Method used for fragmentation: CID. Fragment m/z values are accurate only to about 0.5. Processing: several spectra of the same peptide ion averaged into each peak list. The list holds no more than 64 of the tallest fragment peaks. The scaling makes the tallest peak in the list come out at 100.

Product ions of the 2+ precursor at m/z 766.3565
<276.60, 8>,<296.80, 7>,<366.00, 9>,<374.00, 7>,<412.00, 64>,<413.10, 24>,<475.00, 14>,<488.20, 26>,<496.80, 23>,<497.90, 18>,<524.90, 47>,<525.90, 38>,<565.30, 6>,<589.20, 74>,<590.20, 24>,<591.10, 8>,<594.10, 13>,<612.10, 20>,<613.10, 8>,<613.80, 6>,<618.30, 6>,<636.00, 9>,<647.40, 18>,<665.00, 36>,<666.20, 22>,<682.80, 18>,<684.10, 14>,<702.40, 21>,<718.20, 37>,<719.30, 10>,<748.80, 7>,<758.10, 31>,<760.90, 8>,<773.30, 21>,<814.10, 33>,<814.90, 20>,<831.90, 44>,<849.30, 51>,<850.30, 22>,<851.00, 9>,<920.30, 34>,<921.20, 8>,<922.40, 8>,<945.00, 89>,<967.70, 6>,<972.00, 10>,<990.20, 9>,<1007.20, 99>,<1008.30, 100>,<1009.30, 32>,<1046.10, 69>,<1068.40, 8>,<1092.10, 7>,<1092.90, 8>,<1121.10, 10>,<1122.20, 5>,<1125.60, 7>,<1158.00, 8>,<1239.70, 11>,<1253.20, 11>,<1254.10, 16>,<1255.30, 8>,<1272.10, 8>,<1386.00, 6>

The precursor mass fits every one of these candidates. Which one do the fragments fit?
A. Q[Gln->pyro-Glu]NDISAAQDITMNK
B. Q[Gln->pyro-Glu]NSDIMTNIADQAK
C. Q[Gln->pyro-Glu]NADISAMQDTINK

The peptide is Q[Gln->pyro-Glu]NADISAMQDTINK (C). Matching b and y ions: 5 for A, 2 for B and 16 for C.

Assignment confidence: firm
Interpreted peaks: 374.00 is y3; 412.00 is b4; 413.10 is b4 iso1; 475.00 is y4; 524.90 is b5; 590.20 is y5; 591.10 is y5 iso1; 594.10 is b6-H2O; 612.10 is b6; 613.10 is b6 iso1; 618.30 is y11²⁺; 718.20 is y6; 719.30 is y6 iso1; 758.10 is parent-NH3²⁺; 814.10 is b8; 814.90 is b8 iso1; 849.30 is y7; 850.30 is y7 iso1; 920.30 is y8; 921.20 is y8 iso1; 1007.20 is y9